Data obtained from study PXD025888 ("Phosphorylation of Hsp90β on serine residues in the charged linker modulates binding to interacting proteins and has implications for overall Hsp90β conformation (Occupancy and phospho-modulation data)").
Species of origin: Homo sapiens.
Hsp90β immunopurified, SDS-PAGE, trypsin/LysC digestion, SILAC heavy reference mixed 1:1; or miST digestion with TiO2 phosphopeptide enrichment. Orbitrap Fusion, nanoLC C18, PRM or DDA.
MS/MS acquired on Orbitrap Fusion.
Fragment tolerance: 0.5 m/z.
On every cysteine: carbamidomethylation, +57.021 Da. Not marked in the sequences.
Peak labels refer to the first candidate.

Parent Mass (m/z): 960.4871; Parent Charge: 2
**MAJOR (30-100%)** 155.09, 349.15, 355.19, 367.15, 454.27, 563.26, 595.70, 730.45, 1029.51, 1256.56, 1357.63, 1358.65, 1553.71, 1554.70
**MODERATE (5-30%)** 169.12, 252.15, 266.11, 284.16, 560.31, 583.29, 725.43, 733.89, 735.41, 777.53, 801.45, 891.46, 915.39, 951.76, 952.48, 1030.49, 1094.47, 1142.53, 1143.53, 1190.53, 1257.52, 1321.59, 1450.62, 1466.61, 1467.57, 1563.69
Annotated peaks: 155.09 y1 +K(+8.01), 284.16 y2 +E, 355.19 y3 +A, 454.27 y4 +V, 583.29 y5 +E, 730.45 y6 +F, 801.45 y7 +A, 915.39 y8 +N, 1029.51 y9 +N, 1142.53 y10 +L, 1256.56 y11 +N, 1357.63 y12 +T, 1553.71 y14 +PV, 777.53 y14^2, 252.15 b2 +K(+8.01)D, 367.15 b3 +D, 563.26 b5 +PV, 891.46 b8 +TNL, 560.31 b10^2 +NN, 1190.53 b11 +A, 595.70 b11^2, 1466.61 b13 +FE, 733.89 b13^2, 266.11 y2-18, 349.15 b3-18, 951.76 precursor-18^2, 1030.49 y9 13C, 1143.53 y10 13C, 1257.52 y11 13C, 1358.65 y12 13C, 1467.57 b13 13C, 1554.70 y14 13C
Top hit: K(+8.01)DDPVTNLNNAFEVAEK(+8.01)
Certainty: secure, 99%
Formula: C70[13C]12H130N18[15N]4O30
Bond coverage: 14 of 16
Protein's organism: Homo sapiens
Neutral mass: 1918.960 Da
Stretches of unproven order: K1-D2, P4-V5